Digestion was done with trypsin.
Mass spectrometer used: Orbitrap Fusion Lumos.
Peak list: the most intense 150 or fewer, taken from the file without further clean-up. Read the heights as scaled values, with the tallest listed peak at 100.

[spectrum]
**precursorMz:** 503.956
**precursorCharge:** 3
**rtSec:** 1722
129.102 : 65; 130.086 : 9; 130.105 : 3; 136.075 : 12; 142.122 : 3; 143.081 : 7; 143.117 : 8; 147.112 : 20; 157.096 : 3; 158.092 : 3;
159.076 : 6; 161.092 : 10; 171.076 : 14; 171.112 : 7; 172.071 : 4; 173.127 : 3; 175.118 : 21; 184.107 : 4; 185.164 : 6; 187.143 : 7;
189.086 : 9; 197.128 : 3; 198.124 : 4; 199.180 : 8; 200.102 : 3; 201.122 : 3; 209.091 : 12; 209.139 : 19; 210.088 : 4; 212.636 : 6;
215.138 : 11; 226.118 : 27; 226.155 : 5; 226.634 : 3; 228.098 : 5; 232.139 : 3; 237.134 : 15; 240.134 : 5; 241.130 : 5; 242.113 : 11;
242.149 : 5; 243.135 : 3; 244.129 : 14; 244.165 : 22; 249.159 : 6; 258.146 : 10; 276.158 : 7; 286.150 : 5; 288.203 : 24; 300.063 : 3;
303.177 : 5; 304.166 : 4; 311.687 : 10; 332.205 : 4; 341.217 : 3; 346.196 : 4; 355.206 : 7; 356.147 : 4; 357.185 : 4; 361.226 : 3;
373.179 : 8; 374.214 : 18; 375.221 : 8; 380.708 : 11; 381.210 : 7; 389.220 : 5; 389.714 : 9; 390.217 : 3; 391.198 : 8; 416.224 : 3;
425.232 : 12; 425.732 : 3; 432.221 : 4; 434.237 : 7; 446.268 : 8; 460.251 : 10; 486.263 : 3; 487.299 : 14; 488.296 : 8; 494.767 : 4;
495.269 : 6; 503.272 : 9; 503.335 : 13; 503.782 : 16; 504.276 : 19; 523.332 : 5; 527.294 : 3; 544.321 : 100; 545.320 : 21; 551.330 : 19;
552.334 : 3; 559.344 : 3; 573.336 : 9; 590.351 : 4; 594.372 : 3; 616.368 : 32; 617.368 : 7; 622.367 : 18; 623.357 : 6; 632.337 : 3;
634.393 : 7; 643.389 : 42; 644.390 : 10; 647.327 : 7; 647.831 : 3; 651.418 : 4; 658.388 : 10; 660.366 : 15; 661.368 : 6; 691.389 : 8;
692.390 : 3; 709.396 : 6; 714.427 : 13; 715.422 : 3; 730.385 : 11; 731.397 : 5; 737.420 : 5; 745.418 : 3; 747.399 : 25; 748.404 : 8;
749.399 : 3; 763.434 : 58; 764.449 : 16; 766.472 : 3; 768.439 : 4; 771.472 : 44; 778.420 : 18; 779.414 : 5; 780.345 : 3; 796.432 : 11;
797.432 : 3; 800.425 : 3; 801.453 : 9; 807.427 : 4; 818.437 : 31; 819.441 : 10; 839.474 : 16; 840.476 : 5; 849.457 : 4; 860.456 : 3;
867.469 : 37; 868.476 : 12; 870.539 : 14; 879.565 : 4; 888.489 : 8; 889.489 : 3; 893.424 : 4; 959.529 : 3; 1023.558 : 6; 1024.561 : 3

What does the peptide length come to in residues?
Residue count: 15.

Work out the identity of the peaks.
175.118	y1+
303.177	y2+
374.214	y3+
487.299	y4+
544.321	y5+
643.389	y6+
714.427	y7+
801.453	y8+
888.489	y9+
959.529	y10+
355.206	b3+
226.634	b4++
551.330	b5+
622.367	b6+
311.687	b6++
709.396	b7+
796.432	b8+
867.469	b9+
434.237	b9++
1023.558	b11+
158.092	y1-NH3+
286.150	y2-NH3+
357.185	y3-NH3+
527.294	y5-NH3+
241.130	b2-NH3+
691.389	b7-H2O+
346.196	b7-H2O++
778.420	b8-H2O+
389.714	b8-H2O++
849.457	b9-H2O+
425.232	b9-H2O++
523.332	a5+
594.372	a6+
768.439	a8+
839.474	a9+
240.134	int VAS-H2O
242.149	int GLA
258.146	int VAS
341.217	int AVGL
375.221	y3+ M+1
390.217	b8-H2O++ M+1
425.732	b9-H2O++ M+1
545.320	y5+ M+1
552.334	b5+ M+1
644.390	y6+ M+1
692.390	b7-H2O+ M+1
797.432	b8+ M+1
840.476	a9+ M+1
868.476	b9+ M+1
889.489	y9+ M+1
1024.561	b11+ M+1

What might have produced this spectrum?
TRPPVASSAVGLAQR (prob. 99%)

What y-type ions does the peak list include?
y1, y2, y3, y4, y5, y6, y7, y8, y9 and y10.